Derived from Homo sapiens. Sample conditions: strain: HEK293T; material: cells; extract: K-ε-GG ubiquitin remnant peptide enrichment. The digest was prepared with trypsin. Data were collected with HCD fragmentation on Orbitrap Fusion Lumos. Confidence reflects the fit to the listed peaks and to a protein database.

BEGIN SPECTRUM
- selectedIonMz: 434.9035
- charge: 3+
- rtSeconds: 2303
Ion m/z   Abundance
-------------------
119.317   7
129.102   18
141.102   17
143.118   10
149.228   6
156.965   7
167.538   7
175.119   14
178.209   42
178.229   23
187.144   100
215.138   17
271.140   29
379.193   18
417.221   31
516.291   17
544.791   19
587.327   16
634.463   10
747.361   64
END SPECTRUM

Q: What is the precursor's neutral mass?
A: Applying (m/z − 1.00728) × 3 yields 1301.689 Da.

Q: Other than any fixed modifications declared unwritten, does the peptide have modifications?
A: Yes, this peptide has a diglycine remnant of ubiquitin on K4 and carbamidomethylation on C5.

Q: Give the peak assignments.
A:
- y1 +R, 175.119
- y3 +NQ, 417.221
- y4 +V, 516.291
- y5 +A, 587.327
- y6 +C(cam), 747.361
- y8(2+) +VK(gg), 544.791
- b2 +TI, 215.138
- a2, 187.144

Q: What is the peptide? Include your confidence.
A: TIVK(gg)C(cam)AVNQR 0.99

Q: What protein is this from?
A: Splicing factor 3B subunit 3 (SF3B3, Q15393), residues 543 to 552.

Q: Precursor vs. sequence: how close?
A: With a calculated m/z of 434.9031, the error comes to +1.0 ppm.

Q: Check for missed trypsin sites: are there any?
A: Missed sites: 0.

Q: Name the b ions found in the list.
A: b2.